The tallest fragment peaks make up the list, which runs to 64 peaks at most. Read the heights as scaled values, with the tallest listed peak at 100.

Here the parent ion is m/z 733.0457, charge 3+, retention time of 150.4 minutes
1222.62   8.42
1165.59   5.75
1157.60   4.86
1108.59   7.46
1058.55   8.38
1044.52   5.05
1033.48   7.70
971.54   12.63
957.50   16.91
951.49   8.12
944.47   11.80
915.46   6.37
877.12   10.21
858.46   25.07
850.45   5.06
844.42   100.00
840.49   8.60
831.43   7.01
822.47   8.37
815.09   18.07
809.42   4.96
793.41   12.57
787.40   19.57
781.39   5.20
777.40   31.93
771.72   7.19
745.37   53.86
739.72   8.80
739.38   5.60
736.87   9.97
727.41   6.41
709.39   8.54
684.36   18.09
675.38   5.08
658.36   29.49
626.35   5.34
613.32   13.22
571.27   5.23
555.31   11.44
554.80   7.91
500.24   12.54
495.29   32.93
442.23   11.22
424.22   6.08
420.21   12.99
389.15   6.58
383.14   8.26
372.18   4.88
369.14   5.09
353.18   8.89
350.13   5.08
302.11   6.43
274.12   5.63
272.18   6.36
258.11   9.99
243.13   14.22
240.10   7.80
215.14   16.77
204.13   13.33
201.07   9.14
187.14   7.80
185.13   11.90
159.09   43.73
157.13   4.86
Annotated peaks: y7+ at 844.42 | y4+ at 495.29 | y5+ at 658.36 | y6+ at 787.40 | y8+ at 957.50 | b2+ at 185.13 | b5+ at 555.31 | b4+ at 442.23 | b8+ at 840.49 | b7-H2O+ at 709.39 | b11-H2O+ at 1222.62 | y9+ at 1058.55 | b8-H2O+ at 822.47 | b4-H2O+ at 424.22 | b6+ at 626.35 | int. GEY at 350.13 | a2+ at 157.13
Top candidate: IAEQIATLC(nem)ATLGEYPNVR(+10) 0.99
Modified residues: N-ethylmaleimide on C9 and a heavy SILAC label on R19
Elemental formula: C90[13C]6H155N21[15N]4O31S
Monoisotopic mass: 2196.1124 Da
Precursor error: +1.3 ppm
Intensity explained: 36%
Cleavages seen: 11 of 18
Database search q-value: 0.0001
Protein: Protein ROP (Rop, Q07327)
Neutral mass: 2196.115 Da
Stretches of unproven order: I1-A2, E3-Q4, T7-L8, C9-A10, P16-R19

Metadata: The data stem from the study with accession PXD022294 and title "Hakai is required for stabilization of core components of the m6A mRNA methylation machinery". The biological source of the sample is Drosophila melanogaster. Recorded for this sample: strain: S2R+; material: cells; silac mix: Hakai knockdown (heavy) vs lacZ control knockdown (light), forward. Cleavage enzyme: trypsin. The instrument in this experiment was Q Exactive Plus; ions were fragmented by HCD.